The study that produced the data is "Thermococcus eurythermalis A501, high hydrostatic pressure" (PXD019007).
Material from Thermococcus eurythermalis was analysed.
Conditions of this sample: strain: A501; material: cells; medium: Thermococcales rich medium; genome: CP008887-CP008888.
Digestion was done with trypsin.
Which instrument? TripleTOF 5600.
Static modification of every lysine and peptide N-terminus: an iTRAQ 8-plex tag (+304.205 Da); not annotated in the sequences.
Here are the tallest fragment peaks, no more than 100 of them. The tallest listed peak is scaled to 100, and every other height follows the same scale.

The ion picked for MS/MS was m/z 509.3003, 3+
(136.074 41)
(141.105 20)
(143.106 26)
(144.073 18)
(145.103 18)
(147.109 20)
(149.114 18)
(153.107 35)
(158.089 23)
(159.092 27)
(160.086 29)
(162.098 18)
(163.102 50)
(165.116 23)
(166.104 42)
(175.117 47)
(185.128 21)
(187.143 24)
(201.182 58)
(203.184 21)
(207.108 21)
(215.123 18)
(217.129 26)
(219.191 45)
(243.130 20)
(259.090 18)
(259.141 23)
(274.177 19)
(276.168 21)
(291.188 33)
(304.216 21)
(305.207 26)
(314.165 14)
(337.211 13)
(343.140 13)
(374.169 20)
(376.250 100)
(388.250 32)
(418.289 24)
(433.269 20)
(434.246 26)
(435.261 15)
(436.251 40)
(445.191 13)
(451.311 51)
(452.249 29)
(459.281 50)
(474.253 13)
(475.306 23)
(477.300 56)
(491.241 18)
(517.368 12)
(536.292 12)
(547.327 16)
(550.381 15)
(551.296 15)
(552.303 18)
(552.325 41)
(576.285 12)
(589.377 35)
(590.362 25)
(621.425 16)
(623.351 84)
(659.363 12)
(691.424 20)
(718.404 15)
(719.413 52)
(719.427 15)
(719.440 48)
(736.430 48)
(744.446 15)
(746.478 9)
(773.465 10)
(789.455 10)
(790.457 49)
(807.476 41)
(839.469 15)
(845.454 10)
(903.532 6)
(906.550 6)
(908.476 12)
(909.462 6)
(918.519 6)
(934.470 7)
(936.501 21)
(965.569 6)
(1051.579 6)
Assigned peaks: 175.117: y1 +R, 276.168: y2 +T, 623.351: y5 +AYL, 736.430: y6 +I, 807.476: y7 +A, 936.501: y8 +E, 376.250: b1 +A, 477.300: b2 +T, 719.427: b4 +LE, 790.457: b5 +A, 903.532: b6 +I, 259.141: y2-NH3, 719.413: y6-NH3, 789.455: y7-H2O, 918.519: y8-H2O, 459.281: b2-H2O, 136.074: Imm-Y
Ranking:
1. ATLEAIAYLTR	confident, 99%
Formula: C62[13C]7H116N17[15N]O20
Calculated monoisotopic mass: 1524.8818 Da
Mass error: -1.8 ppm
Intensity explained: 31%
From protein: Glycerol kinase (glpK, A0A097QTV0)
Residues: 372-382
Species: Thermococcus eurythermalis
Order taken from the database: A7-L9